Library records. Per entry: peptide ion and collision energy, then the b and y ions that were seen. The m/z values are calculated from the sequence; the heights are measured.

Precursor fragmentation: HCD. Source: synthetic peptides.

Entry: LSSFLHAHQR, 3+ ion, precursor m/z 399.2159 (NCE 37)
175.119 40 y1
201.123 7 b2
220.622 2 y3++
256.140 3 y4++
303.178 18 y2
324.670 51 y5++
381.212 9 y6++
440.236 46 y3
454.746 3 y7++
498.262 4 y8++
511.274 100 y4
541.778 3 y9++
648.332 83 y5
761.417 23 y6
908.485 5 y7

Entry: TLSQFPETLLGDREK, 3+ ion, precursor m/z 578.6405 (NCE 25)
215.139 18 b2
302.171 1 b3
432.257 1 y3
579.312 20 y10++
604.305 3 y5
652.846 15 y11++
716.875 7 y12++
717.389 7 y6
760.391 100 y13++
816.933 2 y14++
1157.616 3 y10

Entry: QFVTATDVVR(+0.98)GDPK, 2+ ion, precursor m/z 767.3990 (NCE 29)
147.113 4 y1
244.166 100 y2
276.134 52 b2
359.193 5 y3
375.203 42 b3
416.214 29 y4
476.250 6 b4
494.259 1 y9++
547.287 2 b5
573.299 11 y5
580.301 3 y11++
672.367 15 y6
763.362 3 b7
771.436 13 y7
862.430 3 b8
886.463 20 y8
987.511 41 y9
1058.548 30 y10
1159.595 51 y11
1258.664 30 y12
1405.732 1 y13

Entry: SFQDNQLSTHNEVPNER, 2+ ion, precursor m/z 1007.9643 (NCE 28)
175.119 6 y1
515.257 100 y4
614.326 22 y5
720.295 6 b6
743.368 11 y6
769.371 28 y13++
826.885 11 y14++
833.379 6 b7
857.411 22 y7
890.914 17 y15++
994.470 22 y8
1095.518 17 y9
1158.517 6 b10
1182.550 33 y10
1295.634 11 y11
1401.603 11 b12
1500.671 22 b13

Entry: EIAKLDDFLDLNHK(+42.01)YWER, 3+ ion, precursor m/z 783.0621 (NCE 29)
175.119 32 y1
243.134 30 b2
304.162 7 y2
314.171 7 b3
442.266 3 b4
480.738 30 y6++
490.241 21 y3
537.759 17 y7++
555.350 8 b5
594.301 31 y8++
651.815 13 y9++
653.304 42 y4
670.377 3 b6
708.357 10 y10++
781.891 32 y11++
785.404 7 b7
823.410 47 y5
839.405 24 y12++
847.941 6 b14++
896.918 59 y13++
929.473 3 b15++
932.472 4 b8
953.460 100 y14++
960.469 35 y6
1017.508 32 y15++
1053.026 44 y16++
1074.512 23 y7
1160.583 10 b10
1187.596 14 y8
1302.623 16 y9
1387.710 8 b12
1415.707 3 y10
1562.775 3 y11

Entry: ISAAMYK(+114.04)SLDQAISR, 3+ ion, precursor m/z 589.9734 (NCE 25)
175.119 6 y1
201.123 35 b2
262.151 18 y2
272.160 7 b3
287.669 1 y5++
343.198 8 b4
345.182 2 y6++
375.235 17 y3
401.725 2 y7++
445.241 2 y8++
446.272 22 y4
474.238 6 b5
540.281 1 b9++
566.309 23 y9++
574.331 25 y5
597.795 4 b10++
637.301 5 b6
647.841 57 y10++
661.824 1 b11++
689.358 45 y6
713.361 45 y11++
748.880 37 y12++
784.398 82 y13++
802.442 15 y7
827.914 100 y14++
879.439 6 b7
889.474 51 y8
966.471 4 b8
1079.555 2 b9
1131.612 12 y9
1194.582 2 b10
1294.675 6 y10
1393.678 3 b12

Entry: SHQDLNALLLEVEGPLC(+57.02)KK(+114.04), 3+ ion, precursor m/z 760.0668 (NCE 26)
225.098 6 b2
261.156 5 y1
353.157 1 b3
380.213 4 y5++
383.678 2 b7++
389.251 3 y2
408.723 3 y6++
440.220 6 b8++
473.245 2 y7++
496.762 13 b9++
522.779 3 y8++
549.281 4 y3
553.304 12 b10++
581.268 1 b5
587.300 2 y9++
617.825 15 b11++
643.842 2 y10++
662.365 1 y4
667.359 5 b12++
695.311 1 b6
700.384 1 y11++
731.880 3 b13++
759.418 15 y5
760.391 100 b14++
766.348 6 b7
816.440 25 y6
879.432 12 b8
945.482 16 y7
963.522 2 y16++
992.516 14 b9
1009.522 2 b18++
1027.551 4 y17++
1044.551 8 y8
1105.600 6 b10
1173.593 6 y9
1234.643 7 b11
1286.677 3 y10
1462.754 1 b13

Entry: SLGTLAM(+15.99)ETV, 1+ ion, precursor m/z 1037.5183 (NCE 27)
201.123 15 b2
219.134 7 y2
258.145 7 b3
348.177 27 y3
359.193 39 b4
472.277 30 b5
495.212 96 y4
543.314 49 b6
566.249 77 y5
679.333 35 y6
690.349 52 b7
780.381 11 y7
819.392 100 b8
837.402 49 y8
920.439 45 b9
950.486 7 y9

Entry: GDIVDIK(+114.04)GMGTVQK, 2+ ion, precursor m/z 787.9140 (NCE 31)
147.113 11 y1
275.171 16 y2
286.140 74 b3
374.240 8 y3
385.208 18 b4
475.287 10 y4
481.758 12 y8++
500.235 31 b5
532.309 30 y5
538.300 14 y9++
595.814 9 y10++
613.319 15 b6
645.348 22 y11++
663.349 12 y6
701.890 6 y12++
720.371 100 y7
759.403 3 y13++
855.457 11 b7
962.509 70 y8
1043.519 3 b9
1075.593 26 y9
1190.620 83 y10
1201.588 3 b11
1289.688 15 y11
1300.657 2 b12
1428.715 2 b13

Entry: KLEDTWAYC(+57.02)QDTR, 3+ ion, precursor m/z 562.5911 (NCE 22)
175.119 4 y1
260.130 3 y4++
276.167 21 y2
340.145 32 y5++
371.229 4 b3
387.195 19 b6++
391.194 19 y3
421.677 64 y6++
422.714 17 b7++
457.195 17 y7++
486.256 3 b4
504.245 12 b8++
519.252 52 y4
550.235 4 y8++
584.261 5 b9++
587.304 17 b5
648.290 1 b10++
679.283 100 y5
705.803 3 b11++
773.383 36 b6
842.346 67 y6
844.420 97 b7
913.383 21 y7
1007.483 22 b8
1167.514 2 b9